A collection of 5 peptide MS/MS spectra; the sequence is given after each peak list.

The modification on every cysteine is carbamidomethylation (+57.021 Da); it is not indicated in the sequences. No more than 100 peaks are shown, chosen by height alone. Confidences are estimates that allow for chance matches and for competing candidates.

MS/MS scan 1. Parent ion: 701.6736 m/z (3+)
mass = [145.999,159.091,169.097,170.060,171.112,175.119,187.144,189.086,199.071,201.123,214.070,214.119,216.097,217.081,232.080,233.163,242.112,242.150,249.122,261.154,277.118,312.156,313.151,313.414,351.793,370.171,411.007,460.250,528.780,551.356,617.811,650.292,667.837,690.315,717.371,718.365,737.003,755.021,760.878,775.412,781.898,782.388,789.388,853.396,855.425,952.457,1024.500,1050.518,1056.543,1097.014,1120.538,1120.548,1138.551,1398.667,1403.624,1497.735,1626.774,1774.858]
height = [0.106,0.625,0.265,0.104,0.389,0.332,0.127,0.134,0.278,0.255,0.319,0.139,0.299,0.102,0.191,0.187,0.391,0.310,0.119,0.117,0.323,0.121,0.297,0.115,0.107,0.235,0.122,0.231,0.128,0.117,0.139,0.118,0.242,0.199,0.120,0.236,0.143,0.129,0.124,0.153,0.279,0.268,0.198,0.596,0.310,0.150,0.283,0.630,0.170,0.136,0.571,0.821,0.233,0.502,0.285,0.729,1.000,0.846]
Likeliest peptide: ESLFEVM(+15.99)LNSDKENYIR
Conf.: 90%
Identified fragments: y1 (175.119) | a2 (189.086) | b2-H2O (199.071) | b2 (217.081) | b3-H2O (312.156) | y10-NH3++ (617.811) | y8 (1024.500) | y9-H2O (1120.538) | y9 (1138.551) | y11 (1398.667) | y12 (1497.735) | y13 (1626.774)

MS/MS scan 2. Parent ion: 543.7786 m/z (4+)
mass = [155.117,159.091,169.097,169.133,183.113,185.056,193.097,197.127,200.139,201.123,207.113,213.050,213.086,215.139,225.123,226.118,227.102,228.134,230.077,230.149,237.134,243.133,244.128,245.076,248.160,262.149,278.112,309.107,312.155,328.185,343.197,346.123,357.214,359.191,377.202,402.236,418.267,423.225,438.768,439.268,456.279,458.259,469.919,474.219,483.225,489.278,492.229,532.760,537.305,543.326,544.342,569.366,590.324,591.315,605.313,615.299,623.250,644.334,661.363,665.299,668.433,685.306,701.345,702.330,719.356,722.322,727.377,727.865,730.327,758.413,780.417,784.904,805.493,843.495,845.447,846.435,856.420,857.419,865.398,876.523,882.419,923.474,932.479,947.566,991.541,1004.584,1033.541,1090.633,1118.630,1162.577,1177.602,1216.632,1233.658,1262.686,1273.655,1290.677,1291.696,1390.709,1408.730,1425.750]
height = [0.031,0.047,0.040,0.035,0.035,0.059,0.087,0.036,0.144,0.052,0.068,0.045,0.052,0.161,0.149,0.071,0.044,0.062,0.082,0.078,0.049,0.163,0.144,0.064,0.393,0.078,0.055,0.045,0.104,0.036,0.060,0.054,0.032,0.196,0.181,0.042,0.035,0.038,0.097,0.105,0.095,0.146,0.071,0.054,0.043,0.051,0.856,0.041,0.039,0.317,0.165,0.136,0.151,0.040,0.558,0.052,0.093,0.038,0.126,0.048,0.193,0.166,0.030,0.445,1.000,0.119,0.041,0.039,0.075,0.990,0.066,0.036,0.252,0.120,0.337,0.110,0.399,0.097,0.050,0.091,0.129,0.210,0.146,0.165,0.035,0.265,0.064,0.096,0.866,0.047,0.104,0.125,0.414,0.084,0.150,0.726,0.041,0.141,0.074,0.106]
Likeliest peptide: KDVLIVHAAGNDGYNIDETK
Conf.: 99%
Identified fragments: int. NI-CO (200.139) | b2-H2O (226.118) | b2-NH3 (227.102) | int. NI (228.134) | int. ND (230.077) | y2-H2O (230.149) | int. VH (237.134) | b2 (244.128) | int. DE (245.076) | y2 (248.160) | int. YN (278.112) | int. DVL (328.185) | b3 (343.197) | int. DET (346.123) | y3-H2O (359.191) | y3 (377.202) | b8++ (438.768) | b8++ 13C (439.268) | b4 (456.279) | y4-H2O (474.219) | y4 (492.229) | b5 (569.366) | y5 (605.313) | b6 (668.433) | y6-H2O (701.345) | y6-NH3 (702.330) | y6 (719.356) | b14++ (727.377) | b7 (805.493) | y7-NH3 (865.398) | b8 (876.523) | y7 (882.419) | b9 (947.566) | b10 (1004.584) | a11 (1090.633) | b11 (1118.630) | b12-NH3 (1216.632) | b12 (1233.658) | a13 (1262.686) | b13-NH3 (1273.655) | b13 (1290.677)

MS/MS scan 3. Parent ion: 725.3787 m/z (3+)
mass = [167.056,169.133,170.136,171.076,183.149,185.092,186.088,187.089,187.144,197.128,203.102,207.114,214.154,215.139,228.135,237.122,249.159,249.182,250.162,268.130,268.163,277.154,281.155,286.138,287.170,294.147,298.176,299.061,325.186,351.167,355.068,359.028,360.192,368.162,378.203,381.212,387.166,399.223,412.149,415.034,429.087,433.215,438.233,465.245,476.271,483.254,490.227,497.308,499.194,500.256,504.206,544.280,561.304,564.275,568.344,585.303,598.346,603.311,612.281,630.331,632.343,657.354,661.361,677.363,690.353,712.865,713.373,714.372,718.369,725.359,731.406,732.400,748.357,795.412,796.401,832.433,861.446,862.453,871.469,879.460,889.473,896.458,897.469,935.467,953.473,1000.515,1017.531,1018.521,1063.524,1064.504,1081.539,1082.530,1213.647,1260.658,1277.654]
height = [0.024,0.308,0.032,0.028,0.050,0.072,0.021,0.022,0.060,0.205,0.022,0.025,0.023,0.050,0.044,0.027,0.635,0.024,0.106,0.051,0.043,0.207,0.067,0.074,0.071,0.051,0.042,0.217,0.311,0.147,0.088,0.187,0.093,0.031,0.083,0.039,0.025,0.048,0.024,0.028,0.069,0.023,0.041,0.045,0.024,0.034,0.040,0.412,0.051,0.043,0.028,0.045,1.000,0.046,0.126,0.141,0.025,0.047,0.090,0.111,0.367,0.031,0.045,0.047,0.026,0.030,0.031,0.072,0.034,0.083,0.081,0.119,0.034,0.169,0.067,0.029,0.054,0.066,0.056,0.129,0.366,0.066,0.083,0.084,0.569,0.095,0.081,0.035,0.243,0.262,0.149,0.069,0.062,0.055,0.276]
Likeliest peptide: YITTTIGFPVQGTYAPIGM(+15.99)K
Conf.: 99%
Identified fragments: int. PV-CO (169.133) | int. PV-CO 13C (170.136) | int. TT-H2O (185.092) | int. QG (186.088) | int. IT-CO (187.144) | int. PV (197.128) | int. TT (203.102) | int. IT (215.139) | int. VQ (228.135) | a2 (249.159) | a2 13C (250.162) | int. PIG (268.163) | b2 (277.154) | y5++ (281.155) | y3-CH4SO (287.170) | y2 (294.147) | int. PVQ (325.186) | y3 (351.167) | b3-H2O (360.192) | b3 (378.203) | int. PVQGT (483.254) | y5-CH4SO (497.308) | y5-NH3 (544.280) | y5 (561.304) | y6-CH4SO (568.344) | y12-H2O++ (630.331) | y6 (632.343) | y13++ (712.865) | y13++ 13C (713.373) | y7-CH4SO (731.406) | b7-H2O (732.400) | y7 (795.412) | b8-H2O (879.460) | y9-CH4SO (889.473) | y8 (896.458) | b8 (897.469) | y9-H2O (935.467) | y9 (953.473) | y10-CH4SO (1017.531) | y10-H2O (1063.524) | y10-NH3 (1064.504) | y10 (1081.539) | b12-H2O (1260.658) | y12 (1277.654)

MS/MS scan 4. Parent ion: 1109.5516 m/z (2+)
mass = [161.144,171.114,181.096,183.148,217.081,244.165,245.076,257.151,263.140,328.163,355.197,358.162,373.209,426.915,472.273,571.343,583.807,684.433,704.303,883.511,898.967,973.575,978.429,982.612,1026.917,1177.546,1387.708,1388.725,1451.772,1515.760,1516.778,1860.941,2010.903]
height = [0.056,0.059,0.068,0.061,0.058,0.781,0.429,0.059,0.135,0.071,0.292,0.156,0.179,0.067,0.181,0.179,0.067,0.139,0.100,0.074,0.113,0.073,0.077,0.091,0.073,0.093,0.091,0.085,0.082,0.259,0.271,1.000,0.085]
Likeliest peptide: DELPTFGAEM(+15.99)EVAQIVVEPK
Conf.: 99%
Identified fragments: int. VA (171.114) | a2 (217.081) | y2 (244.165) | b2 (245.076) | y3-H2O (355.197) | b3 (358.162) | y3 (373.209) | y4 (472.273) | y5 (571.343) | y6 (684.433) | y8 (883.511) | y9 (982.612) | y12 (1387.708) | y14-CH4SO (1451.772) | y14 (1515.760) | y17 (1860.941)

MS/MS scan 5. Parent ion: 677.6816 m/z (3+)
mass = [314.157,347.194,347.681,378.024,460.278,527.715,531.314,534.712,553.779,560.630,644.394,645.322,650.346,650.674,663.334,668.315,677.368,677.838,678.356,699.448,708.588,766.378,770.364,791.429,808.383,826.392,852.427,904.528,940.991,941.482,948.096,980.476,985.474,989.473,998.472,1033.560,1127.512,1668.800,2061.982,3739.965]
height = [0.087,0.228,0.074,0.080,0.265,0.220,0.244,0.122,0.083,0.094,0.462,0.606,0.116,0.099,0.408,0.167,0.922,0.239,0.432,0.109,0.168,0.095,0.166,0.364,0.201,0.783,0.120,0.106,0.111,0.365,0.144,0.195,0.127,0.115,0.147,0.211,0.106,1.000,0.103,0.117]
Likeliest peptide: EIKPANESEELM(+15.99)LALAEK
Conf.: 90%
Identified fragments: y3 (347.194) | y4 (460.278) | y5 (531.314) | y6 (644.394) | y7 (791.429) | b8-NH3 (852.427) | y8 (904.528) | b9-H2O (980.476) | b9 (998.472) | y9 (1033.560) | b10 (1127.512)

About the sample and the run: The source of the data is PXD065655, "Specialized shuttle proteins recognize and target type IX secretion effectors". This sample is of Flavobacterium johnsoniae origin. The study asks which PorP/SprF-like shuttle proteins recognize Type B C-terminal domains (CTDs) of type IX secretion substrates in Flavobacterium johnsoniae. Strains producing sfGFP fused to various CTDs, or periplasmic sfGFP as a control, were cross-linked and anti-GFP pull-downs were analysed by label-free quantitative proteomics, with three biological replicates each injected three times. Protease: trypsin. For these measurements the instrument was Q Exactive Plus. Fragments with a clear isotope pattern were recalculated as singly charged ions.